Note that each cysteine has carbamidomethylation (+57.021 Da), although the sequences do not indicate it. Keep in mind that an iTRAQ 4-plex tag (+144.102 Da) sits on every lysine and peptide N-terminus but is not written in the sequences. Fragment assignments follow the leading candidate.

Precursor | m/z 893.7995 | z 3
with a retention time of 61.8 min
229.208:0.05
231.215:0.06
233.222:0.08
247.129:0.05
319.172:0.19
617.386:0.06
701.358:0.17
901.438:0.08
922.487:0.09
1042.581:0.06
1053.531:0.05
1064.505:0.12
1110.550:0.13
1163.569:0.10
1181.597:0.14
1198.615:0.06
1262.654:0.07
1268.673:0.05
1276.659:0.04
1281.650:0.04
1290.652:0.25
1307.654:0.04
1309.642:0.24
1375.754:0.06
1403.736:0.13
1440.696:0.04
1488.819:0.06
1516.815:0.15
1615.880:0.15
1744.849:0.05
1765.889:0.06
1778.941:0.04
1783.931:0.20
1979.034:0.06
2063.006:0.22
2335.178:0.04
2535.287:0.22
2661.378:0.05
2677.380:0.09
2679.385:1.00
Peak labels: 319.172 y3, 701.358 y7, 901.438 y9, 1064.505 y10, 1163.569 y11, 1276.659 y12, 1765.889 y16, 2063.006 y19, 2335.178 y20, 617.386 b3, 1042.581 b7, 1290.652 b9, 1403.736 b10, 1516.815 b11, 1615.880 b12, 1778.941 b13, 1979.034 b15, 1262.654 a9, 1488.819 a11, 2679.385 precursor
Call: AEKPAEQPELIVYAEPVADGSR + a sodium ion in place of a proton (+21.982 Da) (site open)
Est. probability: 0.90
Precursor neutral mass: 2678.377 Da

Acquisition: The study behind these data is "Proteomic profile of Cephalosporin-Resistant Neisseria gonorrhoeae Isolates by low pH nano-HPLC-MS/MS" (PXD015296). Species sampled: Neisseria gonorrhoeae. Experimental condition: material: cells; medium: GC agar; time: 20 h growth; extract: whole-cell lysate, tryptic peptides; itraq channels: reference strain ATCC 49226 (114) and three cephalosporin-resistant clinical isolates (115, 116, 117). The proteins underwent trypsin digestion. The instrument was Q Exactive.